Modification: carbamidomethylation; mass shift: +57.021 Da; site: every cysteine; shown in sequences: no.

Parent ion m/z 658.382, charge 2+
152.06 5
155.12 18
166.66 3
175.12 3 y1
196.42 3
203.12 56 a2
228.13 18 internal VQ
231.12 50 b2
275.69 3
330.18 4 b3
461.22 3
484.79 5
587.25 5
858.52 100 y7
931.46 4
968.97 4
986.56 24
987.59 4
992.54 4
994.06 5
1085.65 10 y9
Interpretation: VMVQPVNLIFR - 90%
Modified residues: none
Calculated monoisotopic mass: 1314.7482 Da
Bonds covered: 4 of 10
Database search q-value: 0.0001
Protein: Probable small nuclear ribonucleoprotein E (snr-6, Q9XTU6)
Taxon: Caenorhabditis elegans
Measured neutral mass: 1314.749 Da
Stretches of unproven order: V1-M2, P5-F10

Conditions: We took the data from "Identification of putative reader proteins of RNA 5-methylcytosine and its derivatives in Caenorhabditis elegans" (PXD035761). Material from Caenorhabditis elegans was analysed. Experimental condition: material: whole worm lysate, RNA bait pulldown; time: gravid adult; medium: NGM plates with E. coli HB101. Digestion: trypsin. The experiment used Q Exactive as its mass spectrometer. Peaks come from MaxQuant's processed lists, in which most multiply charged fragments are given as 1+.